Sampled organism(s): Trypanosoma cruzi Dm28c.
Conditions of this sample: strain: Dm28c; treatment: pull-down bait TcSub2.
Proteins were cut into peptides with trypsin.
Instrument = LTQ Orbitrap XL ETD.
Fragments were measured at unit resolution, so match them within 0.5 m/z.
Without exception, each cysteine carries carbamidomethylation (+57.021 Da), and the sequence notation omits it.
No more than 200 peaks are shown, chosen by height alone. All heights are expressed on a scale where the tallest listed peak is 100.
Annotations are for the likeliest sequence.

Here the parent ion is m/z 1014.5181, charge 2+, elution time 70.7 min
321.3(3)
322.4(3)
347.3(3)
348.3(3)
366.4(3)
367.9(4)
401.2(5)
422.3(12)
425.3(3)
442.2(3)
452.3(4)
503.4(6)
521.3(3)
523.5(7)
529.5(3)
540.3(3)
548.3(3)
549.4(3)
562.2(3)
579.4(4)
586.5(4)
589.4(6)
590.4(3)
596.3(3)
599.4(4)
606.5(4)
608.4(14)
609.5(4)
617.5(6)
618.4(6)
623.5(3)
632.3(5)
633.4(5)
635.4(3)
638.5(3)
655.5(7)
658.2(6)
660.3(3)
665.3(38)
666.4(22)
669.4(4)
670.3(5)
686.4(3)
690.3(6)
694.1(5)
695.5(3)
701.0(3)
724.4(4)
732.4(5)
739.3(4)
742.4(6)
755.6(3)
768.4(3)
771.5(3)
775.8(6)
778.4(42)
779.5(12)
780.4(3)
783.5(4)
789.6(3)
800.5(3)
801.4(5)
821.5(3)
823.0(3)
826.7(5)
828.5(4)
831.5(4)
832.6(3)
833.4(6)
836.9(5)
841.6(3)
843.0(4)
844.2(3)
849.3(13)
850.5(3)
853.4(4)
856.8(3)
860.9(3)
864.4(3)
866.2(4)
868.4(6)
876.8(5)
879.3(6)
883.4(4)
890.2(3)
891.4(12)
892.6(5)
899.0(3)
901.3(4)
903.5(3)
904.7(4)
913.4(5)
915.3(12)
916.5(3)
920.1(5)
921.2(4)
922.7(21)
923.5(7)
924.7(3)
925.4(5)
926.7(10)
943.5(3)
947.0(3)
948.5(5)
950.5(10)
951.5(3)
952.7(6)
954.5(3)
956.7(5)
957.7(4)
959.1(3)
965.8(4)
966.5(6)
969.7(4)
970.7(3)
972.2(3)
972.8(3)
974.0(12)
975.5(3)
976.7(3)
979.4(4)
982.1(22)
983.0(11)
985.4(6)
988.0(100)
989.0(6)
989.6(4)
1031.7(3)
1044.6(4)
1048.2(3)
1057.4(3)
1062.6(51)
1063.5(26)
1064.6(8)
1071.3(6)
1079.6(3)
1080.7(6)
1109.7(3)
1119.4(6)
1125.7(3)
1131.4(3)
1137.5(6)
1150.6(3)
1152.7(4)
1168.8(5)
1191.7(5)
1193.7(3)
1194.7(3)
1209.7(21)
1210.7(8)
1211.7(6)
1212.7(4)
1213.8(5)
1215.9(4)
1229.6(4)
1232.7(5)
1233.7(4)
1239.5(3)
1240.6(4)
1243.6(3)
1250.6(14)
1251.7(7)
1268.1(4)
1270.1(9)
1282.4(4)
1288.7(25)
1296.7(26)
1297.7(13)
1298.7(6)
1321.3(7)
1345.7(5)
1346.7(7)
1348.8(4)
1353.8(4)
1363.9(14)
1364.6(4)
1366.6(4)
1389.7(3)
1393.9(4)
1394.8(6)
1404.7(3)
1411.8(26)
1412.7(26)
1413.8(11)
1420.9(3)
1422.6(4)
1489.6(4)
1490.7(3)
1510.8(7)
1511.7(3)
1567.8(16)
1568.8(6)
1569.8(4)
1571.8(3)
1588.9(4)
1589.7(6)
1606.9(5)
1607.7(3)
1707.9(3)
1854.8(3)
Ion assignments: 321.3 y3 +SSK | 422.3 y4 +T | 521.3 y5 +V | 608.4 y6 +S | 665.3 y7 +G | 778.4 y8 +L | 891.4 y9 +I | 1062.6 y11 +GN | 1209.7 y12 +F | 1296.7 y13 +S | 1411.8 y14 +D | 1510.8 y15 +V | 1567.8 y16 +G | 849.3 y17 2+ +E | 922.7 y18 2+ +F | 617.5 b6 | 732.4 b7 +D | 966.5 b9 +SF | 1137.5 b11 +GN | 1250.6 b12 +I | 1363.9 b13 +L | 1606.9 b16 +GSV | 1707.9 b17 +T | 1191.7 y12-H2O | 599.4 b6-H2O | 801.4 b8-H2O | 948.5 b9-H2O | 1232.7 b12-H2O | 1345.7 b13-H2O | 1346.7 b13-NH3 | 1588.9 b16-H2O | 609.5 y6 M+1 | 779.5 y8 M+1 | 892.6 y9 M+1 | 1063.5 y11 M+1 | 1210.7 y12 M+1 | 1251.7 b12 M+1 | 1297.7 y13 M+1 | 1412.7 y14 M+1 | 1511.7 y15 M+1 | 1568.8 y16 M+1 | 1607.7 b16 M+1
Likeliest peptide: IAFEGVDSFGNILGSVTSSK
Assignment confidence: secure
Mods: none | Molecular formula: C90H142N22O31 | Monoisotopic mass: 2027.0211 Da | Precursor mass error: +0.3 ppm | Explained intensity: 38% | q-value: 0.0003 | Source protein: TNase-like domain-containing protein (TCDM_04405, V5BL57) | Taxon: Trypanosoma cruzi